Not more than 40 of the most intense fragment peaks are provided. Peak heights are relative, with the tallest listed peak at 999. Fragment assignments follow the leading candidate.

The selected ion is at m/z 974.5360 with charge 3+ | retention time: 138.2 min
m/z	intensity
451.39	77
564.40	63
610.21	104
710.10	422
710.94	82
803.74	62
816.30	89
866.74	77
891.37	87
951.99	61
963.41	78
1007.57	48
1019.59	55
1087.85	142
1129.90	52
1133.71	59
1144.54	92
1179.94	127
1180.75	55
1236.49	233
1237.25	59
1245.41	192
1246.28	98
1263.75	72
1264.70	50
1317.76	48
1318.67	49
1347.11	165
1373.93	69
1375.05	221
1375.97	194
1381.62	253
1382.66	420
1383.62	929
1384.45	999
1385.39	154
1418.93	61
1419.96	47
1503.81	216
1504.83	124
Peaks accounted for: y10 2+ (710.10) | b20 2+ or y20-H2O 2+ (1236.49) | b11 (1503.81) | y20 2+ (1245.41) | b17 2+ (1087.85) | b19 2+ (1179.94) | b11 13C (1504.83) | y8 2+ (610.21) | b18 2+ (1144.54) | b5 (891.37) | y1 (451.39) | y2 (564.40) | y10 (1418.93) | y15 2+ (951.99) | b7 (1133.71) | b6 (1019.59) | y18 2+ (1129.90) | b9 13C (1318.67) | b9 (1317.76) | y10 13C (1419.96)
Best hit: [TMTpro]-QC[Carbamidomethyl]ANLQNAIADAEQRGELALK[TMTpro]
Estimated confidence: almost certain, 99%
Modified residues: a TMTpro tag on the N-terminus, carbamidomethylation on C2 and a TMTpro tag on K21
Error: +6.0 ppm
Bonds covered: 12 of 20
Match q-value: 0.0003
Protein match: Keratin, type II cytoskeletal 5 (KRT5, P13647)
Species: Homo sapiens

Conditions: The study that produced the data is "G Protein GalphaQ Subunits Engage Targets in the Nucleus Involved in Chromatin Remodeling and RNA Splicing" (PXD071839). Source organism: Homo sapiens. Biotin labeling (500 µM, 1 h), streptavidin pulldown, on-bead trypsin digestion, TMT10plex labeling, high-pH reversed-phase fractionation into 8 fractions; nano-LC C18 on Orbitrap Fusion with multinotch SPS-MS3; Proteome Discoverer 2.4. The sample: strain: HEK293A; material: cells; extract: streptavidin pulldown of biotinylated proteins; multiplexed conditions: Galphaq(Q209L)-TurboID, Galphaq(wild type)-TurboID, TurboID-CaaX control. Enzyme: trypsin. The spectra come from Orbitrap Fusion, and fragmentation was by CID. Fragment masses are of low resolution, good to about 0.5 m/z.